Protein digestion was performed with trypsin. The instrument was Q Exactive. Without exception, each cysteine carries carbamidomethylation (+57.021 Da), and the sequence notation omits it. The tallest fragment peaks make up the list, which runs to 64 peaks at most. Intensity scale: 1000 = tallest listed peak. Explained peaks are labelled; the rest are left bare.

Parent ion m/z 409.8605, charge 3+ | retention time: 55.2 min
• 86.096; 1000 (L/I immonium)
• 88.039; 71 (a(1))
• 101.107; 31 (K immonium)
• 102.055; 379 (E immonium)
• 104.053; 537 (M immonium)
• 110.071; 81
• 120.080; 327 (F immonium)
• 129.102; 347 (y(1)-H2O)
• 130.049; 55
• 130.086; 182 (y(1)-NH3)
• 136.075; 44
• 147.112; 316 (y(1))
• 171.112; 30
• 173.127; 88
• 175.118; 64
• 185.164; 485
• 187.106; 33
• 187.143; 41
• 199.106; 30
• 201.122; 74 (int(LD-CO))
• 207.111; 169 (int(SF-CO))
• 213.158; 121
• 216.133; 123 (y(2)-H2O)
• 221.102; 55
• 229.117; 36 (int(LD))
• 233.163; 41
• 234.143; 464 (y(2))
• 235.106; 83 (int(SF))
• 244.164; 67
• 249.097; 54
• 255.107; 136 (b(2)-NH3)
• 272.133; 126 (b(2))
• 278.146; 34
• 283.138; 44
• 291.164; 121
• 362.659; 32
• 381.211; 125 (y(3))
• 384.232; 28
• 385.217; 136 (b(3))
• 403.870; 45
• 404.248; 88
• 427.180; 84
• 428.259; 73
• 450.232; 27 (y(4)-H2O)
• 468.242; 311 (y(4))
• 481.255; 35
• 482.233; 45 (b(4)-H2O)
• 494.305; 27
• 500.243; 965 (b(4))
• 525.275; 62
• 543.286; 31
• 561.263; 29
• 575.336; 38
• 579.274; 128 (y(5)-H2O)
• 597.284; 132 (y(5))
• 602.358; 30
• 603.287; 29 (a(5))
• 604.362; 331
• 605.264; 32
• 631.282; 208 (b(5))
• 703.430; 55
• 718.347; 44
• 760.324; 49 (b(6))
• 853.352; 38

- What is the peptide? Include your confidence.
  DRLDMESFSK - firm

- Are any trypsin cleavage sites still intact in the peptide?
  The peptide has 1, after R2.